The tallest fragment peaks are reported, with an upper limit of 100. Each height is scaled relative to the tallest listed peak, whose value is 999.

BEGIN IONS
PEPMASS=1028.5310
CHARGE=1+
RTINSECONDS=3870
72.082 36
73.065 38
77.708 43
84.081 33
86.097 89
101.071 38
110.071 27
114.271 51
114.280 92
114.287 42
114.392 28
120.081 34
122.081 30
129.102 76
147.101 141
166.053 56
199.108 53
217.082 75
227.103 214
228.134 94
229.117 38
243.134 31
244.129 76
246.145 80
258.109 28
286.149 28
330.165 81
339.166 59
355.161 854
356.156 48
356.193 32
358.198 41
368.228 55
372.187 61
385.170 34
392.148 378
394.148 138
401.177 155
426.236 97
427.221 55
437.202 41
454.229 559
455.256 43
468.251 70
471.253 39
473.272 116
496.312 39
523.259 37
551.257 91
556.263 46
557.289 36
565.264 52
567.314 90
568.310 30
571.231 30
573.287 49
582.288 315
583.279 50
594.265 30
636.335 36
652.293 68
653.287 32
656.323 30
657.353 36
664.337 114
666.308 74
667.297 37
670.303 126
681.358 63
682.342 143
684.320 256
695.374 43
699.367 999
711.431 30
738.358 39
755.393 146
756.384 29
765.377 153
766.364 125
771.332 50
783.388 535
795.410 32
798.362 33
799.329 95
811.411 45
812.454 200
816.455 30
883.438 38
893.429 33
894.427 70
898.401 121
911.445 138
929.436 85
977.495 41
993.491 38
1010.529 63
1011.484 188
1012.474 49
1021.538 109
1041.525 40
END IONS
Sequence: SELPEQVQV (prob. 85%); else SELPENLQV (prob. 10%)
More than one sequence is compatible with the scan.
Mods: none
Mass error: +5.0 ppm
Source protein: Zinc finger protein 131 (ZNF131, P52739)
Organism: Homo sapiens
Measured neutral mass: 1027.524 Da
Annotation, assuming the first: y2 (246.145); y4 (473.272); y6 (699.367); y7 (812.454); b2 (217.082); b3 (330.165); b4 (427.221); b5 (556.263); b6 (684.320); b7 (783.388); b8 (911.445); y2-18 (228.134); y6-18 (681.358); y6-17 (682.342); b6-18 (666.308); b6-17 (667.297); b7-18 (765.377); b7-17 (766.364); b8-18 (893.429); b8-17 (894.427); a6 (656.323); a7 (755.393); int. PEQ (355.161); int. QVQ (356.193); int. PEQV (454.229); int. PEQVQ (582.288); Imm-V (72.082); Imm-L/I (86.097); Imm-Q (101.071)

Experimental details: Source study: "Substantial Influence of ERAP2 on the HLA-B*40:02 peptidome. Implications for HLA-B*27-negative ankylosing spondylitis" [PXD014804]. The sample under study is from Homo sapiens. Sample details: strain: HMy2.C1R transfected with HLA-B*40:02; material: B lymphoblastoid cells; extract: HLA class I-bound peptides (W6/32 immunoaffinity, acid elution). The experiment did not involve protease digestion of the sample. Measured on Q Exactive (HCD).